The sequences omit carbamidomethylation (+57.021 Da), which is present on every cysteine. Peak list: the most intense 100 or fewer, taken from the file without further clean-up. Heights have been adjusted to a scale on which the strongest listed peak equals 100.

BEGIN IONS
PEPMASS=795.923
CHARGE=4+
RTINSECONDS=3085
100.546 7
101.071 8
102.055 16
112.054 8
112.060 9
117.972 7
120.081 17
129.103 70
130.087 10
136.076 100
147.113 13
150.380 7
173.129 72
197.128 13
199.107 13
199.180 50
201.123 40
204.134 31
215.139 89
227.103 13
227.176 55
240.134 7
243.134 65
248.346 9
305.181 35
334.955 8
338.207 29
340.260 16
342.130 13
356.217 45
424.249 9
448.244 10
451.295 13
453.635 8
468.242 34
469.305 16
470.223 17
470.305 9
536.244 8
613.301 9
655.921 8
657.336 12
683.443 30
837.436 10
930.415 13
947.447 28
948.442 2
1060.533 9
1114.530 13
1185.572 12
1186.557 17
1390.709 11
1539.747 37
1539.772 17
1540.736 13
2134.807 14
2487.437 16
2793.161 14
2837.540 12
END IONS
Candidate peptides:
1. EIILLLPEDKYQSVPEKAETSETVYTGK, probability 90%
Elemental formula: C143H230N32O49 | Calculated monoisotopic mass: 3179.6489 Da | Backbone bonds with an ion: 11 of 27 | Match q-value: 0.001
Peak assignments:
147.113 → y1 +K
204.134 → y2 +G
305.181 → y3 +T
468.242 → y4 +Y
1114.530 → y10
1185.572 → y11 +A
657.336 → y12(2+) +K
1539.747 → y14 +PE
243.134 → b2 +EI
356.217 → b3 +I
469.305 → b4 +L
129.103 → y1-18
130.087 → y1-17
1186.557 → y21-17(2+)
338.207 → b3-18
451.295 → b4-18
102.055 → a1
215.139 → a2
173.129 → int. TV-28
197.128 → int. VP
199.107 → int. PE-28
199.180 → int. II-28
201.123 → int. TV
227.103 → int. PE
227.176 → int. II
340.260 → int. IIL
342.130 → int. PED
470.223 → int. PEDK
101.071 → immonium Q
136.076 → immonium Y
470.305 → b4 iso1

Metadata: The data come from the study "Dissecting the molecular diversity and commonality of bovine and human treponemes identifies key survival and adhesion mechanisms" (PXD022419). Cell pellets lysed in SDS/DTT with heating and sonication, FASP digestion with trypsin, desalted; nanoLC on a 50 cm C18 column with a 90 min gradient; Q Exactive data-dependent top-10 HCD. Recorded for this sample: organism: Treponema pedis; material: cell pellet. The sample was digested using trypsin. Instrument of acquisition: Q Exactive.